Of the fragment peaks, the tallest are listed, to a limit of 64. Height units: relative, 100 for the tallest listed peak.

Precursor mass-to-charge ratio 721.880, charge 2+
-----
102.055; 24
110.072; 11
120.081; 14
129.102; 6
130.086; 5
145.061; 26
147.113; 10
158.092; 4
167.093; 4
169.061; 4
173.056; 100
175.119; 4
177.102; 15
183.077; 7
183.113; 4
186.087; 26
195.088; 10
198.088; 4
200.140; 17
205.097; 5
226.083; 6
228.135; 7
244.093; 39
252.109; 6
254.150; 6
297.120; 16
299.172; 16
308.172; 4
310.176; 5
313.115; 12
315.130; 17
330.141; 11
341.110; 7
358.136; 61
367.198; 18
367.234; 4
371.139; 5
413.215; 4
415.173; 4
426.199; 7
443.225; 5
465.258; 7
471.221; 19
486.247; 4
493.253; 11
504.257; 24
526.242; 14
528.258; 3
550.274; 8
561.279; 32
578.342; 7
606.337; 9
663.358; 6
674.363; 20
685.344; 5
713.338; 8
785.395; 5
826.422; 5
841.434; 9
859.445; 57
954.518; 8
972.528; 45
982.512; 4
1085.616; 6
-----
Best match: (carb)-EANILGQIGHGYK
P(correct): 99%
Formula: C63H99N19O20
Protein match: Short/branched chain specific acyl-CoA dehydrogenase, mitochondrial (ACADSB, P45954)
Residues: 272-284
Precursor neutral mass: 1441.745 Da
Fragment ions: 102.055 immonium E, 110.072 immonium H, 129.102 y1-18, 130.086 y1-17, 145.061 a1, 147.113 y1, 158.092 int. AN-28, 167.093 int. GH-28, 173.056 b1, 186.087 int. AN, 195.088 int. GH, 200.140 int. NI-28, 226.083 b2-18, 228.135 int. NI, 244.093 b2, 252.109 int. GHG, 299.172 int. ANI, 308.172 int. IGH, 310.176 y2, 330.141 a3, 341.110 b3-17, 358.136 b3, 367.198 y3, 415.173 int. GHGY, 443.225 a4, 471.221 b4, 486.247 y4-18, 504.257 y4, 561.279 y5, 674.363 y6, 785.395 y7-17, 859.445 y8, 972.528 y9, 1085.616 y10

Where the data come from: Sample: Homo sapiens. Sample conditions: clinical group: histologically normal; time: adult; material: CD4+ T cells; extract: basic reversed-phase peptide fractionation; method: basic reversed-phase fractionation, LTQ Orbitrap Velos; fraction: 12. Dissociation method: HCD.